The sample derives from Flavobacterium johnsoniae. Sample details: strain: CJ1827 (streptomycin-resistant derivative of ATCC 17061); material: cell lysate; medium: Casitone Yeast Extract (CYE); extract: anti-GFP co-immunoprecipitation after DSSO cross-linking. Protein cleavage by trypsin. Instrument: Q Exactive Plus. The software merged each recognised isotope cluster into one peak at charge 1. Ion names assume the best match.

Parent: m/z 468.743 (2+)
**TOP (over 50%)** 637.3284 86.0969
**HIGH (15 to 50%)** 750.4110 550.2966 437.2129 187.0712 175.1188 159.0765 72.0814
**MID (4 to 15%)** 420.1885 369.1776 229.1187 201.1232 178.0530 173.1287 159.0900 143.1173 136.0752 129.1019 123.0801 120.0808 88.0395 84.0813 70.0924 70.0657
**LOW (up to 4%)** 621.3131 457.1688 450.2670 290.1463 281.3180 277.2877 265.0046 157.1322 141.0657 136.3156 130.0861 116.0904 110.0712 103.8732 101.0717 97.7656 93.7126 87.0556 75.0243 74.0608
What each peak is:
m/z 175.1188: y1 +R
m/z 290.1463: y2 +D
m/z 437.2129: y3 +F
m/z 550.2966: y4 +I
m/z 637.3284: y5 +S
m/z 750.4110: y6 +L
m/z 187.0712: b2 +DA
m/z 420.1885: y3-NH3
m/z 369.1776: b4-H2O
m/z 88.0395: a1
m/z 159.0765: a2
m/z 173.1287: internal LS-CO
m/z 201.1232: internal LS
m/z 86.0969: imm L/I
m/z 120.0808: imm F
Sequences that fit: {"DALSIFDR": 0.99}
Formula: C41H65N11O14
Order not shown by the fragments: D1-A2